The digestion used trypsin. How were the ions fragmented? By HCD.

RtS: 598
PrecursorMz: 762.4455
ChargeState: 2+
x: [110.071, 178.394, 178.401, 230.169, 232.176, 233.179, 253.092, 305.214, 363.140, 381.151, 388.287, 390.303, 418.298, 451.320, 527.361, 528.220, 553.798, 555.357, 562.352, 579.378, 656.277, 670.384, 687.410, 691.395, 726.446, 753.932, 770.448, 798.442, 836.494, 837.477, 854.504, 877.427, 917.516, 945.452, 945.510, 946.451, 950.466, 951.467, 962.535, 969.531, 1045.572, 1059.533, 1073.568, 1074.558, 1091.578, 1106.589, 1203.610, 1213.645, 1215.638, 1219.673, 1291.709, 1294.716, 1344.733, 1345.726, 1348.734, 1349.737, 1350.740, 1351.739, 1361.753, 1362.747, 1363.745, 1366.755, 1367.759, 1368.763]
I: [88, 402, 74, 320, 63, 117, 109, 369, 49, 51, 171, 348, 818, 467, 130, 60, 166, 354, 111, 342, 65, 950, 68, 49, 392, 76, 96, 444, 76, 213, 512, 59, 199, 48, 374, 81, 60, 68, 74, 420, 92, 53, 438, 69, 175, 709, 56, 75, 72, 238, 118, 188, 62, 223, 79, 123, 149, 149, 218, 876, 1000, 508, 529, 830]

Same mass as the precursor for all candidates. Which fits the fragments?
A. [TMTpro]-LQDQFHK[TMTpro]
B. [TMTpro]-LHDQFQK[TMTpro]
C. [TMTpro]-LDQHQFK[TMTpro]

Candidate B: [TMTpro]-LHDQFQK[TMTpro]. Tally of matched b and y ions: 5 for A, 13 for B and 7 for C.

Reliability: confident
Identified fragments: 110.071 (imm(H)), 253.092 (internal HD), 305.214 (tag ion), 381.151 (internal HDQ), 390.303 (a1), 418.298 (b1), 451.320 (y1), 527.361 (a2), 528.220 (internal HDQF), 553.798 (y6(2+)), 555.357 (b2), 562.352 (y2-NH3), 579.378 (y2), 670.384 (b3), 726.446 (y3), 753.932 (p-NH3(2+)), 770.448 (a4), 798.442 (b4), 836.494 (y4-H2O), 837.477 (y4-NH3), 854.504 (y4), 917.516 (a5), 945.510 (b5), 969.531 (y5), 1045.572 (a6), 1073.568 (b6), 1106.589 (y6)